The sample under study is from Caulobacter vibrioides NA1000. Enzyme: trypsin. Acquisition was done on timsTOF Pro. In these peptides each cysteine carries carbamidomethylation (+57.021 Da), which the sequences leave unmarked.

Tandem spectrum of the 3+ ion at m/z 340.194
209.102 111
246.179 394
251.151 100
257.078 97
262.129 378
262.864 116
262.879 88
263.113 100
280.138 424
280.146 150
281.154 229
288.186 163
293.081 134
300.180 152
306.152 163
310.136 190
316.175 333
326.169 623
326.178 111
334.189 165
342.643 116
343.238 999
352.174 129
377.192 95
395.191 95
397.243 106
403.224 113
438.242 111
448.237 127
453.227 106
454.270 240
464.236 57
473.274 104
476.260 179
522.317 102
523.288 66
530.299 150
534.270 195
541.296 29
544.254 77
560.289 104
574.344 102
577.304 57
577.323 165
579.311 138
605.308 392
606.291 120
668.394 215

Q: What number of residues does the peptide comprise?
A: The peptide has 10 residues.

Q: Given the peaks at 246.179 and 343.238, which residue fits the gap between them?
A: The residue mass of proline (P) is 97.053, which matches the gap of 97.059.

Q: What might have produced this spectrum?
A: AAAHPVEPVK (confident)

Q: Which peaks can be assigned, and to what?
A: y3+ 343.24; internal PVE 326.17; internal AAH 280.14; y2+ 246.18; y4-H2O+ 454.27; y6+ 668.39; precursor-H2O+++ 334.19; internal AHP 306.15; b5+ 448.24; y7++ 403.22; internal AAHP 377.19